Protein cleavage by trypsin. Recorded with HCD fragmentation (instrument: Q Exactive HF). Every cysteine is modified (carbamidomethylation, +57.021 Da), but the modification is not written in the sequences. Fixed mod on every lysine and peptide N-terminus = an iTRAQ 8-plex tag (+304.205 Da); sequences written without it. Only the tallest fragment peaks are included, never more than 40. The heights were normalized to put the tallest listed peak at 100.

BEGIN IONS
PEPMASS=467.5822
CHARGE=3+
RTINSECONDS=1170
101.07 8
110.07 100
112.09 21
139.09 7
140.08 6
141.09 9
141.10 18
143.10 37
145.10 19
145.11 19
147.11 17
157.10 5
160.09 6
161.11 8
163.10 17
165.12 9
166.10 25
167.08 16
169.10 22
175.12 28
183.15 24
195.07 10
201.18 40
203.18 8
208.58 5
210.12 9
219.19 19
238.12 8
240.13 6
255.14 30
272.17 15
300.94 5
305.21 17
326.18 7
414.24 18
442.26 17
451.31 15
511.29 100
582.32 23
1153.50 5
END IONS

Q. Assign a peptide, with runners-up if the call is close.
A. HAS(ph)PLPAAPR
Confidence: very strong

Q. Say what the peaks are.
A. 110.07 (immonium H), 112.09 (immonium R-NH3), 141.10 (internal PA-CO), 169.10 (internal PA), 175.12 (y1), 240.13 (internal PAA), 255.14 (y2-NH3), 272.17 (y2), 326.18 (y3-NH3), 414.24 (y4), 442.26 (b1), 511.29 (y5), 582.32 (b3-H3PO4)

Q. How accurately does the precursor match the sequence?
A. Calc. m/z 467.5833, error -2.3 ppm.

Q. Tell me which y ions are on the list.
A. y1, y2, y4 and y5.